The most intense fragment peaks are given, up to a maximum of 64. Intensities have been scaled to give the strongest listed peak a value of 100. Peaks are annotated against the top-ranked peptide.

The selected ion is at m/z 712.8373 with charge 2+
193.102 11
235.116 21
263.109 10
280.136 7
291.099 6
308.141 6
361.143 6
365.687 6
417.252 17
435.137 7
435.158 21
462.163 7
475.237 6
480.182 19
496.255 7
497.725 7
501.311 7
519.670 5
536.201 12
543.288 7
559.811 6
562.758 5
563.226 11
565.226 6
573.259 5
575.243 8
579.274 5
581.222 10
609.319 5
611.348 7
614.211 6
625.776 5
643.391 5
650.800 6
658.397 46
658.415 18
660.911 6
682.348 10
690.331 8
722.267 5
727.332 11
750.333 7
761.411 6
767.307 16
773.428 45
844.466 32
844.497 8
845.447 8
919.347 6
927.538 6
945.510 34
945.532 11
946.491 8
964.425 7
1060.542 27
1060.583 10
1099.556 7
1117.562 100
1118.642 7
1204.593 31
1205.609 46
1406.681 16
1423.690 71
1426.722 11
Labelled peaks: nothing assigned
Leading candidate: unidentified

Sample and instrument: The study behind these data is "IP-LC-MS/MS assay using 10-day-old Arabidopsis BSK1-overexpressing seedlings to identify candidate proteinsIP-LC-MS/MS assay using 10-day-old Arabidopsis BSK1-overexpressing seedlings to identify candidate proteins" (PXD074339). The specimen is from Arabidopsis thaliana. Conditions of this sample: material: seedlings; time: 10 days; extract: anti-GFP immunoprecipitation. Digestion was done with trypsin. Instrument: timsTOF Pro; fragmentation: CID.